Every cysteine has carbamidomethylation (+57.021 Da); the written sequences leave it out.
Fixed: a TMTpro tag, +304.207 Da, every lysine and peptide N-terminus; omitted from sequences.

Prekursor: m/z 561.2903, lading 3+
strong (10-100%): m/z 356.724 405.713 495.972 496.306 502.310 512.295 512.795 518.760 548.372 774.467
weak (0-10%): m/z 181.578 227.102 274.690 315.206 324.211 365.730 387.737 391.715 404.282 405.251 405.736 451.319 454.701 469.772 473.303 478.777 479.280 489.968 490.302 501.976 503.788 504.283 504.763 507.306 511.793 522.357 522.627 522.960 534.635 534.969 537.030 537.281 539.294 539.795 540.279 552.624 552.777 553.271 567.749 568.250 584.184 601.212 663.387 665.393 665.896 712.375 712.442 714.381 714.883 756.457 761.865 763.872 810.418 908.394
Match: VS[Phospho]RT[Phospho]PEPK
Certainty: 99%
Other candidates: n/a
Modifications: phosphorylation on S2 and phosphorylation on T4
Explained intensity: 40%
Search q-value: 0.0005
Source protein: Serine/arginine repetitive matrix protein 1 (Srrm1, Q52KI8)
Stretches of unproven order: S2-T4, P5-E6
Annotation: [(451.319, "y1"), (548.372, "y2"), (274.690, "y2++"), (774.467, "y4"), (387.737, "y4++"), (404.282, "b1"), (908.394, "b4"), (454.701, "b4++"), (567.749, "b6++"), (756.457, "y4-H2O"), (507.306, "y6-H3PO4++"), (473.303, "b2-H3PO4"), (553.271, "b2-H2O"), (315.206, "b3-H3PO4++"), (810.418, "b4-H3PO4"), (405.713, "b4-H3PO4++"), (518.760, "b6-H3PO4++"), (568.250, "b6++ isotope")]

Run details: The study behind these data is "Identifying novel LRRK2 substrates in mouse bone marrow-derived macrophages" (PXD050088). Taxon: Mus musculus. Peptides were generated by digestion with trypsin. Instrument: Orbitrap Eclipse; fragmentation: CID.